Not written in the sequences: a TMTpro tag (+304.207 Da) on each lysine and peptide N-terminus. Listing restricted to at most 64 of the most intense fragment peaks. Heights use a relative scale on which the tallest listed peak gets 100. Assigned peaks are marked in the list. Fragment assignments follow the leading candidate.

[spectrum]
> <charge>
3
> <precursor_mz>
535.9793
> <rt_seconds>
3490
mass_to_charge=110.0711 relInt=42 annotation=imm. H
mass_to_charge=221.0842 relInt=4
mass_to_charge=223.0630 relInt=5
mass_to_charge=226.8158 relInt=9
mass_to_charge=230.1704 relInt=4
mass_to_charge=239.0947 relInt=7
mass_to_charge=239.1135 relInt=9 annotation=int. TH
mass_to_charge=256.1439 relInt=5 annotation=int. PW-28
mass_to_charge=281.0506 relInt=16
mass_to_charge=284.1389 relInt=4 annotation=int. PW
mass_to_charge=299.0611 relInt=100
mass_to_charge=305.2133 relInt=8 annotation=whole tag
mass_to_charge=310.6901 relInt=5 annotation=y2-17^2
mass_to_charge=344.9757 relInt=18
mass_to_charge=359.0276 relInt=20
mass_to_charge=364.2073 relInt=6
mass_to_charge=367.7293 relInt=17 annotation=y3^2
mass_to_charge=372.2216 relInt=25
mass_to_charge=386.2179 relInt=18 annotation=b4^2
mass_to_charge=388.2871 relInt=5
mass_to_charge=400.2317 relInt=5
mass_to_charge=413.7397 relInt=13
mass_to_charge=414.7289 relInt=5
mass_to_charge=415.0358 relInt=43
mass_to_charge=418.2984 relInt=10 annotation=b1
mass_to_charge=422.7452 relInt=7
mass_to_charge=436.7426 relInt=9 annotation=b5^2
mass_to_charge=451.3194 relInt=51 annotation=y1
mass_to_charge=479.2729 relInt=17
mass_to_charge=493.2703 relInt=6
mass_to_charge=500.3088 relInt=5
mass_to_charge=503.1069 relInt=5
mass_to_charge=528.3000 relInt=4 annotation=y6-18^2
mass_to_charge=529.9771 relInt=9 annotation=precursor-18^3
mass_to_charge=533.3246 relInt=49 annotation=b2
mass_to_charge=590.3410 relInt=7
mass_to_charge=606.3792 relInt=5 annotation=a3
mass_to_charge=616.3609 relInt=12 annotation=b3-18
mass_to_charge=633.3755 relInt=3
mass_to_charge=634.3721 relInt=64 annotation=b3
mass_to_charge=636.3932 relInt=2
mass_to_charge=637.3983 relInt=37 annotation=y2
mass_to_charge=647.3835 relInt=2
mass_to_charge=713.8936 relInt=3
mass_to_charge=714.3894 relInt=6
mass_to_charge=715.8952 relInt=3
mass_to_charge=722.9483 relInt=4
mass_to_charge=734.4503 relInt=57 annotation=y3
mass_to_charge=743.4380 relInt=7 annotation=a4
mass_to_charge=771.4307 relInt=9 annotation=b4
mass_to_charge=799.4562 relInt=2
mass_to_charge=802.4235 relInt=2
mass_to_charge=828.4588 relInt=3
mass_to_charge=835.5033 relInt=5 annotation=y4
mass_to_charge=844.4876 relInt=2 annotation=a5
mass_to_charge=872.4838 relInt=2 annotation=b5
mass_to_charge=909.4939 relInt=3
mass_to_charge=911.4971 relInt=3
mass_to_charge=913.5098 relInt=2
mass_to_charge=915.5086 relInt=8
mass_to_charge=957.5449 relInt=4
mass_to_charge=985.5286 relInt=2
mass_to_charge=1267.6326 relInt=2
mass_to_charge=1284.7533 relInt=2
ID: IDTHTPWK
Confidence: 0.99
Mods: only the fixed ones
Calculated monoisotopic mass: 1604.9172 Da
Bonds covered: 7 of 7
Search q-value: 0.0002
Organism: Bdellovibrio bacteriovorus
Observed mass: 1604.916 Da

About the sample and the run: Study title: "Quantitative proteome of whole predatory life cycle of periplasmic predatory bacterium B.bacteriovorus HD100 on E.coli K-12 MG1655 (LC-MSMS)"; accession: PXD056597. The material is from Bdellovibrio bacteriovorus HD100. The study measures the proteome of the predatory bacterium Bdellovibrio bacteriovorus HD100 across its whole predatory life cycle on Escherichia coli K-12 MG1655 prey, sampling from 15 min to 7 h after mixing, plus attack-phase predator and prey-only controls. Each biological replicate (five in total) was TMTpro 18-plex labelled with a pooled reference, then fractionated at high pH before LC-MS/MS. The sample: strain: HD100 and K-12 MG1655; material: cell pellet; genotype: wild type; medium: Ca/HEPES buffer. Digestion: trypsin. Instrument used: Orbitrap Fusion Lumos.